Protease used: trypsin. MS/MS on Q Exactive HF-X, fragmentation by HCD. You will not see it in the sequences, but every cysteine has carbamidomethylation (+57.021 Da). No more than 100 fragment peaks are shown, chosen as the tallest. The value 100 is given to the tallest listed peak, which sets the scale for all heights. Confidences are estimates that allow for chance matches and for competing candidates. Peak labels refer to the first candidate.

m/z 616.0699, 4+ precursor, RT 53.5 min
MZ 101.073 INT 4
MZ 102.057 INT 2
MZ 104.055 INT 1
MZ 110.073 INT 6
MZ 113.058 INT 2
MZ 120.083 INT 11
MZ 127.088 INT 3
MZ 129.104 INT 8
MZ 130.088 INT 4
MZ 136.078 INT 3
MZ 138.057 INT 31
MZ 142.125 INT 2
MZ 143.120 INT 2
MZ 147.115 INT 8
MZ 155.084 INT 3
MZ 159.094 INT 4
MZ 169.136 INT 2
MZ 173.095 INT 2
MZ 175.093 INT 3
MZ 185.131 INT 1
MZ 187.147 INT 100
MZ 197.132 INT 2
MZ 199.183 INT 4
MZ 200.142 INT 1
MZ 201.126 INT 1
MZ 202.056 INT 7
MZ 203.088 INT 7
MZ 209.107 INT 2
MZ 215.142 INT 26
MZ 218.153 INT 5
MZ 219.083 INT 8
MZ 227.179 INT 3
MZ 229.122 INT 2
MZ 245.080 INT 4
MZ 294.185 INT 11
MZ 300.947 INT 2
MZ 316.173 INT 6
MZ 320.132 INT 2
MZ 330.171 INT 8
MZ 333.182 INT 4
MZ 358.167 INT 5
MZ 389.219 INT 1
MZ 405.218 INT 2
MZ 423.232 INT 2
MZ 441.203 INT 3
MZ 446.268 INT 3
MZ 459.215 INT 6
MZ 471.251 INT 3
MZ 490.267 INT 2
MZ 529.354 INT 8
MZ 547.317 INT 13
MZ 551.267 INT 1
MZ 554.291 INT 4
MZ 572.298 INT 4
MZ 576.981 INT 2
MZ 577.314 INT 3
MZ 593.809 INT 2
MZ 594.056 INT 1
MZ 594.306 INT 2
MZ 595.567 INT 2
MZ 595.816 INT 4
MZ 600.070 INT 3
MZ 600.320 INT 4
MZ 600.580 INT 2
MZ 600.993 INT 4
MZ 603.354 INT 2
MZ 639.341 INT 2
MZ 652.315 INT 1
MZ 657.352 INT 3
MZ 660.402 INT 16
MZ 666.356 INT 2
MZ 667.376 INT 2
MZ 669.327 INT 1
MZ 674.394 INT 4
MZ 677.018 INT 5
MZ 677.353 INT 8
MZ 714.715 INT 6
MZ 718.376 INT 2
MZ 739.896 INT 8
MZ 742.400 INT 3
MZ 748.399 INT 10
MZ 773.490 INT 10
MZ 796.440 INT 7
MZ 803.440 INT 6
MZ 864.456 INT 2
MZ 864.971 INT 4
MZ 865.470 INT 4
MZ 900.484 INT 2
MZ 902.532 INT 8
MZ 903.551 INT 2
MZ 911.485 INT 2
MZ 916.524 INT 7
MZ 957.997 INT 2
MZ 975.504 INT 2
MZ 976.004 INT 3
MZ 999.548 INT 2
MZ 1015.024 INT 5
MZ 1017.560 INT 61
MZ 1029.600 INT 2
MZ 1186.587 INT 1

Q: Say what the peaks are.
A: immonium Q 101.073; immonium E 102.057; immonium M 104.055; immonium H 110.073; immonium F 120.083; y1-H2O 129.104; y1-NH3 130.088; y1 147.115; b2-CH4SO 155.084; b2 219.083; y2 294.185; b3 320.132; y3-H2O 405.218; y3 423.232; y14^3 576.981; y14^3 13C 577.314; precursor-CH4SO^4 600.070; precursor-CH4SO^4 13C 600.320; y11-H2O^2 657.352; y11^2 666.356; b7-CH4SO 669.327; y17^3 677.018; y17^3 13C 677.353; y18^3 714.715; y12^2 739.896; y19^3 748.399; y13^2 796.440; y7 864.456; y14^2 864.971; y14^2 13C 865.470; y15^2 900.484; y16^2 957.997; y17^2 1015.024

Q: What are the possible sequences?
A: AM(ox)TLNDAHIFVRPDQIAEEFK
Assignment confidence: 0.99
Apparently also in the isolation window: TIDELITLDAK (2+), giving b2 215.142; y2 218.153; b3 330.171; y3 333.182; y4 446.268; b4 459.215; y5 547.317; b5 572.298; y6 660.402; y7 773.490; y8 902.532; y9 1017.560